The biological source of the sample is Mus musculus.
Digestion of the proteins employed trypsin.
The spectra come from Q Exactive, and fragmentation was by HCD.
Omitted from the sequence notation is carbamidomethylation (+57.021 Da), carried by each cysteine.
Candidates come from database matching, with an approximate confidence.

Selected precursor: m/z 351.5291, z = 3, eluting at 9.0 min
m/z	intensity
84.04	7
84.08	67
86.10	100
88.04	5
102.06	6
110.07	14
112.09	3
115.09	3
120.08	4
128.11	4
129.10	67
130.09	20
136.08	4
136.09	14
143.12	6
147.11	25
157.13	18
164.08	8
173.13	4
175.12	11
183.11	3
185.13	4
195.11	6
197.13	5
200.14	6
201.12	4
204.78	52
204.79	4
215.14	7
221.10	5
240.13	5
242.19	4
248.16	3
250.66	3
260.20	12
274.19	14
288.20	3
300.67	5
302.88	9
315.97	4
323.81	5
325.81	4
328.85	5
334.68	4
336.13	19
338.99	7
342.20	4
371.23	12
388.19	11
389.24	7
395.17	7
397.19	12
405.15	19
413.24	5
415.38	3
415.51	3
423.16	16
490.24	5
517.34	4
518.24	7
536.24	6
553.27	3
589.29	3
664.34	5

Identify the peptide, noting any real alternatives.
1. (+26)-HGDSLKEIK (probable)

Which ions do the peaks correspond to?
| m/z | ion |
|---|---|
| 84.04 | imm. E-H2O |
| 84.08 | imm. K-NH3 |
| 86.10 | imm. L/I |
| 88.04 | imm. D |
| 102.06 | imm. E |
| 110.07 | imm. H |
| 129.10 | y1-H2O |
| 130.09 | y1-NH3 |
| 136.09 | a1 |
| 147.11 | y1 |
| 164.08 | b1 |
| 173.13 | SL-CO internal |
| 183.11 | SL-H2O internal |
| 201.12 | SL internal |
| 221.10 | b2 |
| 242.19 | y2-H2O |
| 250.66 | y4-NH3^2 |
| 260.20 | y2 |
| 336.13 | b3 |
| 371.23 | y3-H2O |
| 388.19 | b7-H2O^2 |
| 389.24 | y3 |
| 395.17 | a4 |
| 397.19 | b7^2 |
| 405.15 | b4-H2O |
| 423.16 | b4 |
| 517.34 | y4 |
| 518.24 | b5-H2O |
| 536.24 | b5 |
| 664.34 | b6 |